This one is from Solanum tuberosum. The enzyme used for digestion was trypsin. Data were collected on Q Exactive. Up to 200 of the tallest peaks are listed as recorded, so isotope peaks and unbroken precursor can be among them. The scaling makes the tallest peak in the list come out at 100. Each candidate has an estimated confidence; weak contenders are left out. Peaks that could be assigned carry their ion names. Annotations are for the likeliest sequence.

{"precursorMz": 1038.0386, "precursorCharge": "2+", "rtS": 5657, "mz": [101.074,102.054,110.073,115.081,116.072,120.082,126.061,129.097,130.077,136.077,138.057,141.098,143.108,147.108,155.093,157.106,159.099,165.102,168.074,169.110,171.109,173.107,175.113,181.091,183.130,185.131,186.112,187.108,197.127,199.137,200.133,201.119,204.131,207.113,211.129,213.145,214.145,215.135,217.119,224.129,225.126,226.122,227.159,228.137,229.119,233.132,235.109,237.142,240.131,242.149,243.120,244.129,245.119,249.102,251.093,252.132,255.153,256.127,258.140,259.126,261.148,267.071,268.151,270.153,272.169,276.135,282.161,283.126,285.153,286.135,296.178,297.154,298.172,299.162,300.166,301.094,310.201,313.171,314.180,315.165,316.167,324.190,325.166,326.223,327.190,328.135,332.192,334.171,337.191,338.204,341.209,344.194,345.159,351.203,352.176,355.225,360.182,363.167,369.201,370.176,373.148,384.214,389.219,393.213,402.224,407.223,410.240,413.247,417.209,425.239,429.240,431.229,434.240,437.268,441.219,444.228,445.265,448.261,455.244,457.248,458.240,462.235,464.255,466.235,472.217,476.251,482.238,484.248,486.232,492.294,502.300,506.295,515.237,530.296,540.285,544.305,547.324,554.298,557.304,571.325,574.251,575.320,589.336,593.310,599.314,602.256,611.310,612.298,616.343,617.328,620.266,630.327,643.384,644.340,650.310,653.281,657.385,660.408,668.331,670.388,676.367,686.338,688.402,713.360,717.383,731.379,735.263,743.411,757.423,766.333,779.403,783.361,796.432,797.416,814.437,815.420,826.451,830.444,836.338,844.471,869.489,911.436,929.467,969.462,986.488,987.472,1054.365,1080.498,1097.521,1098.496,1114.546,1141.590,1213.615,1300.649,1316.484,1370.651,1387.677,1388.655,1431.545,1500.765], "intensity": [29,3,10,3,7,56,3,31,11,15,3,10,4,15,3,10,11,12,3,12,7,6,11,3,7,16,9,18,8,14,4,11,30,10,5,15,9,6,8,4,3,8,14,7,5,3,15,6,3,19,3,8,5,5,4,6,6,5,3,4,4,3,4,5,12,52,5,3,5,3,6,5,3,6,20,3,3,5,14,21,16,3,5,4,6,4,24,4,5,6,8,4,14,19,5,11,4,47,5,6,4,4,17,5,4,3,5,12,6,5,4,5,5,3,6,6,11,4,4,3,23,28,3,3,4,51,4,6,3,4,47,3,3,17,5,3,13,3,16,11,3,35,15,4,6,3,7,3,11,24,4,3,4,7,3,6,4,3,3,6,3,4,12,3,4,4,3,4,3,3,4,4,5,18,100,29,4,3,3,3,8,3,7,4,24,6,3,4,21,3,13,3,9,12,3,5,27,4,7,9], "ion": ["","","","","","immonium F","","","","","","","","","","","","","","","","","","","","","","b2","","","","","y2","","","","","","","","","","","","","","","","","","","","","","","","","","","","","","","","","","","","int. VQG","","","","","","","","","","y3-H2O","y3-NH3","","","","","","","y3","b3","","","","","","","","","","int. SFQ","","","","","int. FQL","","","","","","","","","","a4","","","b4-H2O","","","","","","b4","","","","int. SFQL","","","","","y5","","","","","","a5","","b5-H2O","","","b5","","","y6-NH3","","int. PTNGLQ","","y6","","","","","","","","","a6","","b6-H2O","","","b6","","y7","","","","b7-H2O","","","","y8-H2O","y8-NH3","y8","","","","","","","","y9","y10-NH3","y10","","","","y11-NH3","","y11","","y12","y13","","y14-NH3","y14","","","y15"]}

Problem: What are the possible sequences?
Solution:
#1 VSFQLISSVQGDPTNGLQGK - 0.99

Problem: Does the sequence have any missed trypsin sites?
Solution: None present.

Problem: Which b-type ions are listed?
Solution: b2, b3, b4, b5 and b6.